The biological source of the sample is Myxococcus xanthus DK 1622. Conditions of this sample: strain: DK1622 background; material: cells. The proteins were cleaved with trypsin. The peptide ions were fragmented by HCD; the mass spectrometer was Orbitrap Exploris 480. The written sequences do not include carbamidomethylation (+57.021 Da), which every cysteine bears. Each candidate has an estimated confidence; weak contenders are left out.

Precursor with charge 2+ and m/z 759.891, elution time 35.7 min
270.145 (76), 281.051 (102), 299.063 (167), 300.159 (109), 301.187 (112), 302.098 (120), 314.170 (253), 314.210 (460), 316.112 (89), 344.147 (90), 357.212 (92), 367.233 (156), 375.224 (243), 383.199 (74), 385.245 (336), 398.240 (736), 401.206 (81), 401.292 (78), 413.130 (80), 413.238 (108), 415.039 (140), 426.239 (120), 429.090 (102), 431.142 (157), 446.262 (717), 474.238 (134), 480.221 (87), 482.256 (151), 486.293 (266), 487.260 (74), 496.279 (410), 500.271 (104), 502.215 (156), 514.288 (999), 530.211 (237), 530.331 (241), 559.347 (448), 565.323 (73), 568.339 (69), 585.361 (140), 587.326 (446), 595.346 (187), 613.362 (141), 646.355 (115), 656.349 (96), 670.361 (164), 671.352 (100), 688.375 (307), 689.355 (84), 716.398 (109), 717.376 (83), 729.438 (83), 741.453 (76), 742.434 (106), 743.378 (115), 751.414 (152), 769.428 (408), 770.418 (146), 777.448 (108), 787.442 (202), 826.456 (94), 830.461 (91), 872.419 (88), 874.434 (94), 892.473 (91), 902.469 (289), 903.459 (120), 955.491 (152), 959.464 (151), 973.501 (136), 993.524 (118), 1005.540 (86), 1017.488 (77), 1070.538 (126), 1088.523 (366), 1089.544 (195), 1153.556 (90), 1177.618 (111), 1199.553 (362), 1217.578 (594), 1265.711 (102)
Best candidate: MLTQLTVDADEVAL
Probability correct: 0.99
Chemical formula: C65H111N15O24S
Calculated mass: 1517.7647 Da
Cleavages seen: 8 of 13
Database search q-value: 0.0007
From protein: Antifreeze protein (MXAN_5582, Q1D0V2)
Protein positions: 37-50
Taxon: Myxococcus xanthus
Fragment assignments: 1217.578 (b11) | 314.210 (int(LTV)) | 587.326 (b5) | 769.428 (b7-H2O) | 1088.523 (b10) | 1199.553 (b11-H2O) | 688.375 (b6) | 902.469 (b8) | 787.442 (b7) | 670.361 (b6-H2O) | 431.142 (int(DADE)) | 955.491 (b9-H2O) | 770.418 (b7-NH3) | 973.501 (b9) | 474.238 (b4) | 1070.538 (b10-H2O) | 302.098 (int(DAD)) | 300.159 (int(EVA)) | 413.238 (y4-H2O) | 671.352 (b6-NH3) | 344.147 (int(DEV))